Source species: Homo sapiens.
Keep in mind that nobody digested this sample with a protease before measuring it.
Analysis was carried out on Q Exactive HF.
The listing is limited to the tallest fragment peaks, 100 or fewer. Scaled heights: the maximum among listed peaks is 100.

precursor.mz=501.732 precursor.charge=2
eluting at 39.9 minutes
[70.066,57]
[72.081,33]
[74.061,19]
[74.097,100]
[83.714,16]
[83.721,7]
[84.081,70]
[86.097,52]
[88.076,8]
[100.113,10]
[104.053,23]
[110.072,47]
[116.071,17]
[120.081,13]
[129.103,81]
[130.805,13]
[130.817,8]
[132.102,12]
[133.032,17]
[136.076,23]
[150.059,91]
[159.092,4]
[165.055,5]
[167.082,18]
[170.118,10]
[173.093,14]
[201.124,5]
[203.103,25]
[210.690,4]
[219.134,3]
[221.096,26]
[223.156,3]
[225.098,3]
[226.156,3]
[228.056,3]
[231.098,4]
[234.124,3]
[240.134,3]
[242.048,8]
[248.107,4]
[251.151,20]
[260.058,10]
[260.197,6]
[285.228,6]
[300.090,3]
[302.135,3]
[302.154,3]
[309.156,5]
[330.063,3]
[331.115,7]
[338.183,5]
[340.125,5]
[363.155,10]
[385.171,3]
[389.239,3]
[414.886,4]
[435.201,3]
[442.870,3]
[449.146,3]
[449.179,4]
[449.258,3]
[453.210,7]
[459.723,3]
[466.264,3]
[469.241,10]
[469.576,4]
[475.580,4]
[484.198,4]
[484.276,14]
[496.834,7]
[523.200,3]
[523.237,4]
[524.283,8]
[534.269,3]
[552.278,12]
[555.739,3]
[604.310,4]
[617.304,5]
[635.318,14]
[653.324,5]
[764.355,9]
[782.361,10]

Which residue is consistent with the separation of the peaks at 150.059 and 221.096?
Here the gap is 71.037, a match for alanine (A) with its residue mass of 71.037.

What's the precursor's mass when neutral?
1001.449 Da [(m/z − 1.00728) × 2].

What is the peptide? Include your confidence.
1) LHSDVTEAM: 0.99

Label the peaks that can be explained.
150.059 [y1], 221.096 [y2], 251.151 [b2], 338.183 [b3], 453.210 [b4], 552.278 [b5], 653.324 [b6], 782.361 [b7], 435.201 [b4-H2O], 534.269 [b5-H2O], 635.318 [b6-H2O], 764.355 [b7-H2O], 223.156 [a2], 524.283 [a5], 302.135 [int SDV], 340.125 [int HSD], 72.081 [imm. V], 74.061 [imm. T], 86.097 [imm. L/I], 104.053 [imm. M], 110.072 [imm. H]

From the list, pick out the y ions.
y1 and y2.

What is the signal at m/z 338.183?
mz=338.183; ion=b3; description=the first 3 residues (LHS), charge 1+